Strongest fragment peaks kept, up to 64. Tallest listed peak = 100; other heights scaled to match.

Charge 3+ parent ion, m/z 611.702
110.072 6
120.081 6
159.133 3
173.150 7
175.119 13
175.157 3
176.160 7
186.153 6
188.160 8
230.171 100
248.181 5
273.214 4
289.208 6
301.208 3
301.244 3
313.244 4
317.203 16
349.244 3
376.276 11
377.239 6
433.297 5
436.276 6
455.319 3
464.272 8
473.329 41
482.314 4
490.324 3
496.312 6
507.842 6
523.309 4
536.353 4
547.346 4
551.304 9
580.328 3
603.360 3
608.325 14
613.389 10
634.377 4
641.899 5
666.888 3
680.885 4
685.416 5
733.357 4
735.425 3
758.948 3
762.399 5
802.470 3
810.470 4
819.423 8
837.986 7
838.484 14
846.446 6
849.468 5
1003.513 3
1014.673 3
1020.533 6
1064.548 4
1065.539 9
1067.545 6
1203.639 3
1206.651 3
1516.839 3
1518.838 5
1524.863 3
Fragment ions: imm(F) 120.08 | cleaved tag 230.17 | a1 289.21 | b1 317.20 | y1 376.28 | a2 436.28 | y2-H2O 455.32 | b2 464.27 | y2 473.33 | y5(2+) 507.84 | a3 523.31 | y6(2+) 536.35 | b3 551.30 | a4 580.33 | b4 608.33 | y8(2+) 613.39 | y9(2+) 641.90 | b10(2+) 680.89 | y10(2+) 685.42 | y11(2+) 758.95 | b6 762.40 | b7 819.42 | b9 1003.51 | y5 1014.67
Call: [+229.1629]-SFSGPGGPSK[+229.1629]PK[+229.1629] [0.99]
Mods: a TMT 6/10/11-plex tag on the N-terminus, a TMT 6/10/11-plex tag on K10 and a TMT 6/10/11-plex tag on K12; Calculated monoisotopic mass: 1832.0765 Da; Matched intensity: 59%; Cleavages seen: 9 of 11; Protein match: Tether containing UBX domain for GLUT4 (Aspscr1, Q8VBT9); Organism: Mus musculus; Measured neutral mass: 1832.084 Da; Stretches of unproven order: P5-G6, P8-S9

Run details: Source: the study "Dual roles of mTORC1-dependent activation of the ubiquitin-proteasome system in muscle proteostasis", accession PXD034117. Source species: Mus musculus. Experimental condition: material: skeletal muscle. Peptides were produced with trypsin as the protease. The instrument in this experiment was Q Exactive HF.